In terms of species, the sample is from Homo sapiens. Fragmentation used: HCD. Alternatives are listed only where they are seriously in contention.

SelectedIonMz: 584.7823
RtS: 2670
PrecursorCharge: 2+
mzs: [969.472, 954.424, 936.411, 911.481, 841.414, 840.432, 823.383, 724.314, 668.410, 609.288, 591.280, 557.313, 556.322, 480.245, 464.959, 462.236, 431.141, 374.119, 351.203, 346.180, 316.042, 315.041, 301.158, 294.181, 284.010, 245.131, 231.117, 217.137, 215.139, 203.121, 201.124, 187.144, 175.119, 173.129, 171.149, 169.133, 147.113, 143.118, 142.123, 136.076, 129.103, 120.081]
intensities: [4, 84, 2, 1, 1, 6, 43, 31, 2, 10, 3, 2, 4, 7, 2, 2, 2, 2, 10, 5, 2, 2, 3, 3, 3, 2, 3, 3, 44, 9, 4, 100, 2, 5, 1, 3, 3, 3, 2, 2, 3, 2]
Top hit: TLMVDEEGFK
Probability correct: 99%
Not ruled out: n/a
Mods: none
Elemental formula: C51H81N11O18S
Monoisotopic mass: 1167.5482 Da
Error: +1.6 ppm
Explained intensity: 87%
Backbone bonds with an ion: 8 of 9
Protein match: Cytosolic arginine sensor for mTORC1 subunit 1 (CASTOR1, Q8WTX7)
Protein positions: 52-61
Organism: Homo sapiens
Labelled peaks: 187.144 = a2, 954.424 = y8, 215.139 = b2, 823.383 = y7, 724.314 = y6, 609.288 = y5, 351.203 = y3, 203.121 = internal-MV-CO, 480.245 = y4, 346.180 = b3, 231.117 = internal-MV, 147.113 = y1, 294.181 = y2, 129.103 = y1-H2O, 591.280 = y5-H2O, 217.137 = internal-LM-CO, 374.119 = internal-DEE, 431.141 = internal-DEEG, 936.411 = y8-H2O, 245.131 = internal-LM, 462.236 = y4-H2O, 120.081 = imm. F